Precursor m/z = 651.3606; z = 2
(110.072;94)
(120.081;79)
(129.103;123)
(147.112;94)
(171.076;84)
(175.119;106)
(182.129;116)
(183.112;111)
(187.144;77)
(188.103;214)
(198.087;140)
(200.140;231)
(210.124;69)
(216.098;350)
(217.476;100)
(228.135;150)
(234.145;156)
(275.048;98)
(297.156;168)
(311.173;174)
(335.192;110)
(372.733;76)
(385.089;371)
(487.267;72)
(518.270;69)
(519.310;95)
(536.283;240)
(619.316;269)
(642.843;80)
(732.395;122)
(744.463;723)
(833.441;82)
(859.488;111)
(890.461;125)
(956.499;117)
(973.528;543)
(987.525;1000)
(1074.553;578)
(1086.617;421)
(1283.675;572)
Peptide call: NTINDPKALTSK (probable)
Modifications: none; Formula: C55H96N16O20; Calculated mass: 1300.6987 Da; Precursor error: +6.1 ppm; Intensity explained: 47%; Backbone bonds with an ion: 8 of 11; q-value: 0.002; Protein match: KN motif and ankyrin repeat domain-containing protein 1 (KANK1, Q14678); Order taken from the database: N1-T2, P6-K7, A8-L9
Assignments: {"y1+": 147.112, "y2+": 234.145, "y3+": 335.192, "y5+": 519.310, "y7+": 744.463, "y7++": 372.733, "y8+": 859.488, "y9+": 973.528, "y9++": 487.267, "y10+": 1086.617, "b2+": 216.098, "y1-H2O+": 129.103, "y9-NH3+": 956.499, "b2-H2O+": 198.087, "b3-H2O+": 311.173, "a2+": 188.103, "p-NH3++": 642.843, "internal-KA": 200.140, "internal-IN": 228.135}

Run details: In terms of species, the sample is from Homo sapiens. Experimental condition: extract: MHC class I immunoprecipitated peptides. The samples were not digested with a protease. These spectra were measured on orbitrap.